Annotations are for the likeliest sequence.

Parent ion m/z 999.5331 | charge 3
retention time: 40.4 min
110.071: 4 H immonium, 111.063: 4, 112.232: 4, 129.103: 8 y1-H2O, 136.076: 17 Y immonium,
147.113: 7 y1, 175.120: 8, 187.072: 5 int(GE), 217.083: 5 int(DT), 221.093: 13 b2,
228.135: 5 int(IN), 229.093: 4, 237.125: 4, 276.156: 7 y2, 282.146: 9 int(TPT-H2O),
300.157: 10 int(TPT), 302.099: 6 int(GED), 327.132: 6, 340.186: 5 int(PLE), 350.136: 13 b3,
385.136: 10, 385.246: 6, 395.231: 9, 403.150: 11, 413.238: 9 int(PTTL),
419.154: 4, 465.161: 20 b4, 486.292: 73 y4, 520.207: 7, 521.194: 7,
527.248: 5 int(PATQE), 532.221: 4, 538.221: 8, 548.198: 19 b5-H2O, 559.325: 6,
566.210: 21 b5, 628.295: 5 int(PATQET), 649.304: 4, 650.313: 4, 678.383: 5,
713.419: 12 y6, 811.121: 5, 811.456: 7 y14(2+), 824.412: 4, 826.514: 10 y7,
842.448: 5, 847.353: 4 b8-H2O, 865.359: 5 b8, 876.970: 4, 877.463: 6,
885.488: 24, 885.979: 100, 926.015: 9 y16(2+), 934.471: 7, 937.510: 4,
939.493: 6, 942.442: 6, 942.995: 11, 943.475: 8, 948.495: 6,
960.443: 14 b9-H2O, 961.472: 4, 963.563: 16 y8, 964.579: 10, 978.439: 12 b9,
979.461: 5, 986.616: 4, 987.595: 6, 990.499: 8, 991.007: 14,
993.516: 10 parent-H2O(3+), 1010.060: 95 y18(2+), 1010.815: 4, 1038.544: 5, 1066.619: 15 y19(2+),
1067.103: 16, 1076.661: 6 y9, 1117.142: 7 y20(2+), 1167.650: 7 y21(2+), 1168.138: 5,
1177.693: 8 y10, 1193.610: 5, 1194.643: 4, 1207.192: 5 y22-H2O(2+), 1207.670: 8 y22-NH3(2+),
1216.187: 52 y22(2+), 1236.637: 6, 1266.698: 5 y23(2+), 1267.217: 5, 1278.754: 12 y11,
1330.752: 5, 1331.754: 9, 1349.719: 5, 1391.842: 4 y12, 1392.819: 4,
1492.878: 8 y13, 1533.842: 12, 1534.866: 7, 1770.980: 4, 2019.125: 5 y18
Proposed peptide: YGEDTPTTLPATQETLTTLHINIPLEK
Reliability: 90%
Theoretical neutral mass: 2995.5390 Da
Explained intensity: 57%
Backbone bonds with an ion: 21 of 26
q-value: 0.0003
From protein: C4-dicarboxylate anaerobic carrier (Celly_2929, F0RC82)
Protein positions: 47-73
Precursor neutral mass: 2995.577 Da
Order not shown by the fragments: Y1-G2, P10-A11, T12-Q13, N22-I23, P24-L25

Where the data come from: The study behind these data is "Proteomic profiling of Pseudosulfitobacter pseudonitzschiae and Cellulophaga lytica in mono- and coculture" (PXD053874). Organisms in this study: Cellulophaga lytica and Pseudosulfitobacter pseudonitzschiae. Protein digestion was performed with trypsin. For these measurements the instrument was Orbitrap Exploris 480 and fragmentation was done by HCD.